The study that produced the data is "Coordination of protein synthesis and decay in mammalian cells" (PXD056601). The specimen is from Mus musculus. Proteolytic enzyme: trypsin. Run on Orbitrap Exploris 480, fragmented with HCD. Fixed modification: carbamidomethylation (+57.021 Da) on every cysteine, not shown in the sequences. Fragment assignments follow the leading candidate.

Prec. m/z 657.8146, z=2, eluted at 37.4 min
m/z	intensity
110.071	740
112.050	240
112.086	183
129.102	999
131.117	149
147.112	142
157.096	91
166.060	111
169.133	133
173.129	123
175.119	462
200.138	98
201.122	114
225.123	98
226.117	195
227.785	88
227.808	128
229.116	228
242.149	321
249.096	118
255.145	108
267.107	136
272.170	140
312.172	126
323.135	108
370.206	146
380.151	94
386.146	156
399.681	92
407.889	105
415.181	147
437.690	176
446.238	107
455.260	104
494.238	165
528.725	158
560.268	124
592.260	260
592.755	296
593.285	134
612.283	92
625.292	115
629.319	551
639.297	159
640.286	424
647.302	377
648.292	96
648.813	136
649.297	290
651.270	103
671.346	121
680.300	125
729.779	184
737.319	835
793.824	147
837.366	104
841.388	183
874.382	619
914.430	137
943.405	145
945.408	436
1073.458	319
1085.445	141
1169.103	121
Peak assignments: 175.119 y1 | 494.238 y4 | 680.300 y6 | 737.319 y7 | 874.382 y8 | 437.690 y8^2 | 945.408 y9 | 1073.458 y10 | 242.149 b2 | 370.206 b3 | 528.725 y10-NH3^2 | 592.260 y11-H2O^2 | 592.755 y11-NH3^2 | 225.123 b2-NH3 | 648.813 precursor-H2O^2 | 649.297 precursor-NH3^2 | 110.071 imm(H) | 112.086 imm(R-NH3)
Sequence: LQQAHGGETSMR (99%)
Chemical formula: C52H87N19O19S | Precursor error: +0.0 ppm | Cleavages seen: 7 of 11 | Order taken from the database: L1-Q2, G7-E8, T9-M11